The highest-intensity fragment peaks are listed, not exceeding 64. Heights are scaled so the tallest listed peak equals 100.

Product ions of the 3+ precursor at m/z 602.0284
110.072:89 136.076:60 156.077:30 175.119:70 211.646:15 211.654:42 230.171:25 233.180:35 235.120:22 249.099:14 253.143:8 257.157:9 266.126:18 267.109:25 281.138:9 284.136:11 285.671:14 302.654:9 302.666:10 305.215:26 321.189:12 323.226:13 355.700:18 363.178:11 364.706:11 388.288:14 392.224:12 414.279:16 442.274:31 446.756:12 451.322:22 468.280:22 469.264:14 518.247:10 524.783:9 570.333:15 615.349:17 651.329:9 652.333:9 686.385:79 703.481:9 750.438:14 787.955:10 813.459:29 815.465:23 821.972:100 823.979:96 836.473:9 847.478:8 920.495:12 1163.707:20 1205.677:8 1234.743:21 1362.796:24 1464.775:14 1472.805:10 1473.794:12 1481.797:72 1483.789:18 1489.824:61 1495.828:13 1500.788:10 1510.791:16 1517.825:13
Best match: [+304.2071]-HQASINELK[+304.2071]R
Conf.: secure, 99%
Not ruled out: none in contention
Modifications: a TMTpro tag on the N-terminus and a TMTpro tag on K9 | Chemical formula: C66[13C]14H136N20[15N]4O22 | Error: +1.2 ppm | Backbone bonds with an ion: 5 of 9 | From protein: Band 4.1-like protein 1 (Epb41l1, Q9Z2H5) | Residues: 507-516 | Residues the ladder does not order: I5-K9
Ions assigned:
m/z 175.119: y1
m/z 1163.707: y7
m/z 1234.743: y8
m/z 1362.796: y9
m/z 442.274: b1
m/z 570.333: b2
m/z 285.671: b2++
m/z 321.189: b3++
m/z 364.706: b4++
m/z 703.481: y3-NH3
m/z 355.700: b4-H2O++
m/z 469.264: b6-H2O++
m/z 414.279: a1
m/z 110.072: H immonium
m/z 305.215: tag ion

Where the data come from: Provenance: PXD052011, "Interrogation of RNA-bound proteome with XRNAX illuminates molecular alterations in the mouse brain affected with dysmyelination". organism=Mus musculus. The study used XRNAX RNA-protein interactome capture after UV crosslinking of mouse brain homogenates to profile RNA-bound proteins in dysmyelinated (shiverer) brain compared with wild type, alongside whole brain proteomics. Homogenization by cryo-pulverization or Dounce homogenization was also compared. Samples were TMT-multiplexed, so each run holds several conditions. Experimental condition: material: whole brain. enzyme=trypsin. Tandem mass spectra were obtained on Q Exactive HF-X by means of HCD fragmentation.